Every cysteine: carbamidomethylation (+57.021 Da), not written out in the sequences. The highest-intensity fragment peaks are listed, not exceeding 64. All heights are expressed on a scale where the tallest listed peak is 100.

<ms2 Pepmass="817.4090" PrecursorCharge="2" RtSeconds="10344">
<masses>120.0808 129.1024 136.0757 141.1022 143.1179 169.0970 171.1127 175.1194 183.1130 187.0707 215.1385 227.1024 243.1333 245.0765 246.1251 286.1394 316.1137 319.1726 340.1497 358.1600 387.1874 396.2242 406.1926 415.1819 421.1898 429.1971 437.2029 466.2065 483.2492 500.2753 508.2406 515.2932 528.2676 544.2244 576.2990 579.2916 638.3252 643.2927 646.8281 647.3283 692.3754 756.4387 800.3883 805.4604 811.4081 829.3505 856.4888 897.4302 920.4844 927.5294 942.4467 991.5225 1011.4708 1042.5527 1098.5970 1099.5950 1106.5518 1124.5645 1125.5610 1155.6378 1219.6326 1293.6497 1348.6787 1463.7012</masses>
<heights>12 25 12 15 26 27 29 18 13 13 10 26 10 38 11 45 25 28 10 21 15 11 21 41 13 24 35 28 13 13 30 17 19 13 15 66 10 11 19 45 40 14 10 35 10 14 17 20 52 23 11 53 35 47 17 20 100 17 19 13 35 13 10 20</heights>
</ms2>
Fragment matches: [(175.12, "y1"), (319.17, "y3"), (466.21, "y4"), (396.22, "y7++"), (1106.55, "y10"), (1219.63, "y11"), (1348.68, "y12"), (1463.70, "y13"), (171.11, "b2"), (286.14, "b3"), (415.18, "b4"), (528.27, "b5"), (1042.55, "y10-CH4SO"), (1155.64, "y11-CH4SO"), (143.12, "a2"), (387.19, "a4"), (316.11, "int. ADE"), (340.15, "int. DEL-H2O"), (358.16, "int. DEL"), (429.20, "int. ADEL")]
Peptide: VADELEADLIVM[Oxidation]GSR (prob. 98%)
Precursor error: +0.3 ppm
Explained intensity: 37%
Backbone bonds with an ion: 8 of 14
Observed mass: 1632.803 Da
Order not shown by the fragments: V1-A2, E6-D8, L9-V11, G13-S14

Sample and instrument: The digest was prepared with trypsin. Instrument: Q Exactive (fragmentation by HCD).